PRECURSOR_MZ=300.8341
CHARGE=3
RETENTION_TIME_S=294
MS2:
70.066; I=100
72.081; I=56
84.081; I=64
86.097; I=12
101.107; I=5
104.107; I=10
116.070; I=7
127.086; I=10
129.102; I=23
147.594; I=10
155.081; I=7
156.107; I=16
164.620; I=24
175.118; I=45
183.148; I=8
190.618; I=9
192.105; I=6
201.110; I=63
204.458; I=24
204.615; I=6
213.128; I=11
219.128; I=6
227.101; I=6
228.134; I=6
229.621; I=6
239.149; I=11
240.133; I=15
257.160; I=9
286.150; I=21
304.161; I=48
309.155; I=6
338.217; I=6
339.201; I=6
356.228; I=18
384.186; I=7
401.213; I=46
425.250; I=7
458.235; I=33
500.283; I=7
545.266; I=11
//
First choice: KQVSGPER
Confidence in the match: very high
Runners-up: none close
Monoisotopic mass: 899.4825 Da
Bond coverage: 6 of 7
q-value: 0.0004
Protein: Alpha-crystallin B chain (Cryab, P23927)
Peak assignments: P immonium (70.066) | V immonium (72.081) | K-NH3 immonium (84.081) | a1 (101.107) | internal GP-CO (127.086) | internal GP (155.081) | y1 (175.118) | y3-H2O++ (192.105) | y3++ (201.110) | b4-H2O++ (213.128) | internal PE (227.101) | internal QV (228.134) | y4++ (229.621) | b2-H2O (239.149) | b2-NH3 (240.133) | b2 (257.160) | y2-H2O (286.150) | y2 (304.161) | b3-H2O (338.217) | b3-NH3 (339.201) | b3 (356.228) | y3-NH3 (384.186) | y3 (401.213) | b4-H2O (425.250) | y4 (458.235) | b5 (500.283) | y5 (545.266)

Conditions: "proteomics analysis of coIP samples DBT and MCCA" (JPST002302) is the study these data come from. The sample was prepared from Mus musculus. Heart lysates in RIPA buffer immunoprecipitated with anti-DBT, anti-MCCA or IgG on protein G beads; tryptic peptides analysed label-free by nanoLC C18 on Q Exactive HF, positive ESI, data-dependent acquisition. Sample details: genotype: wild type; treatment: anti-MCCA antibody pull-down. Protease used: trypsin. Fragmented using HCD.